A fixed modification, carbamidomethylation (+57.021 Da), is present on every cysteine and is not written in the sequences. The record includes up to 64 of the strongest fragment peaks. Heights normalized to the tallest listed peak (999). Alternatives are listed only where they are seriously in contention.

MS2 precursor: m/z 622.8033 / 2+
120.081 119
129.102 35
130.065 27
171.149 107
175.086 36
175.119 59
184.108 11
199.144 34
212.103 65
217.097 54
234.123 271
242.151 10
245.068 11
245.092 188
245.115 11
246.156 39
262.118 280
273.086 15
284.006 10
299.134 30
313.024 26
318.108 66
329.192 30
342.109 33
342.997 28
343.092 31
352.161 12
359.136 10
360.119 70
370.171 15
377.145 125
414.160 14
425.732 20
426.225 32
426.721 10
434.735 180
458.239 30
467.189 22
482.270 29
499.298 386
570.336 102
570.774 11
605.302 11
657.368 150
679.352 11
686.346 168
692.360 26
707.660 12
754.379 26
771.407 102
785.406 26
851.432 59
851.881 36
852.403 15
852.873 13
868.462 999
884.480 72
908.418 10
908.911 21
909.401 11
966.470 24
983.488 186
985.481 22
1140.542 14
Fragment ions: y1 +R (175.119) | y2 +A (246.156) | y5 +PGV (499.298) | y6 +A (570.336) | y7 +S (657.368) | y8 +N (771.407) | y9 +P (868.462) | y9 2+ (434.735) | y10 +D (983.488) | b2 +NF (262.118) | b3 +D (377.145) | y5-NH3 (482.270) | y8-NH3 (754.379) | y9-NH3 (851.432) | y9-H2O 2+ (425.732) | y9-NH3 2+ (426.225) | y10-NH3 (966.470) | b2-NH3 (245.092) | b3-H2O (359.136) | b3-NH3 (360.119) | a2 (234.123) | int(PN-CO) (184.108) | int(PN) (212.103) | int(PNS) (299.134) | int(PNSA) (370.171) | int(DPNS) (414.160) | Imm-F (120.081)
Plausible peptides:
  NFDPNSAPGVAR | 0.99
Mods: none
Chemical formula: C53H81N17O18
Precursor error: -2.0 ppm
From protein: Suppressor of cytokine signaling 6 (SOCS6, O14544)

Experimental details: The sample was taken from Homo sapiens. Method used for fragmentation: HCD.